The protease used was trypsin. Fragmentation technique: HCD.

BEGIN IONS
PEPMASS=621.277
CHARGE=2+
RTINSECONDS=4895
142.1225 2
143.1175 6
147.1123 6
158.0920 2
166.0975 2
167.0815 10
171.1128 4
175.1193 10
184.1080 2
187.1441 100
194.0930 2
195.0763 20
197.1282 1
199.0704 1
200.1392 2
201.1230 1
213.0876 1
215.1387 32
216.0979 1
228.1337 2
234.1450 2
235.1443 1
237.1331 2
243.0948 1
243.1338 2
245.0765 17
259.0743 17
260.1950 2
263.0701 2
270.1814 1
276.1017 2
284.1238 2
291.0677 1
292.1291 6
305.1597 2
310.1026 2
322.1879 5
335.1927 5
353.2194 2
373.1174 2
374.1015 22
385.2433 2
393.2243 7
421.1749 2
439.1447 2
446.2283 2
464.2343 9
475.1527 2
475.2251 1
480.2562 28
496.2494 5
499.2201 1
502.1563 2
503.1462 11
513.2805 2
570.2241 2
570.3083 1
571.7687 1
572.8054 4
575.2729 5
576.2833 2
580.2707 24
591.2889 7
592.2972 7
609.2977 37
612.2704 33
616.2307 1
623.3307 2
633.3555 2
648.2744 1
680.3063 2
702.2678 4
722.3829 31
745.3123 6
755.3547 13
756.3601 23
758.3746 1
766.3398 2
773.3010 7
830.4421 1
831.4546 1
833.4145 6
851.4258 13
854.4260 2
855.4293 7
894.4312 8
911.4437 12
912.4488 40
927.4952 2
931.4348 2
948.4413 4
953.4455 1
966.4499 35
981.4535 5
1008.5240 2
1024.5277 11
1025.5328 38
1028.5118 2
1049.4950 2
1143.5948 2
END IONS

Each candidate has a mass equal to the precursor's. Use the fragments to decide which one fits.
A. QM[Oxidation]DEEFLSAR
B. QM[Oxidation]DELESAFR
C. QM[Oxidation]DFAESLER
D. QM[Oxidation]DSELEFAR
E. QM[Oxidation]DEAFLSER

Answer: B (QM[Oxidation]DELESAFR). b and y ions with a match: 5 for A, 9 for B, 4 for C, 5 for D and 5 for E.

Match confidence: very high
Identified fragments: 609.2977 [y5] | 966.4499 [y8] | 612.2704 [precursor-H2O++] | 722.3829 [y6] | 480.2562 [y4] | 374.1015 [b3-NH3] | 259.0743 [b2-NH3] | 851.4258 [y7] | 503.1462 [b4-NH3] | 175.1193 [y1] | 393.2243 [y3] | 591.2889 [y5-H2O] | 833.4145 [y7-H2O] | 322.1879 [y2] | 948.4413 [y8-H2O] | 373.1174 [b3-H2O] | 1049.4950 [y9-CH4SO] | 305.1597 [y2-NH3] | 158.0920 [y1-NH3] | 502.1563 [b4-H2O] | 276.1017 [b2] | 616.2307 [b5-NH3]
Another precursor seems to contribute: TILGVYQETSK/2 at m/z 619.83, with 147.1123 [y1] | 215.1387 [b2] | 234.1450 [y2] | 335.1927 [y3] | 385.2433 [b4] | 464.2343 [y4] | 592.2972 [y5] | 755.3547 [y6] | 854.4260 [y7] | 911.4437 [y8] | 1024.5277 [y9]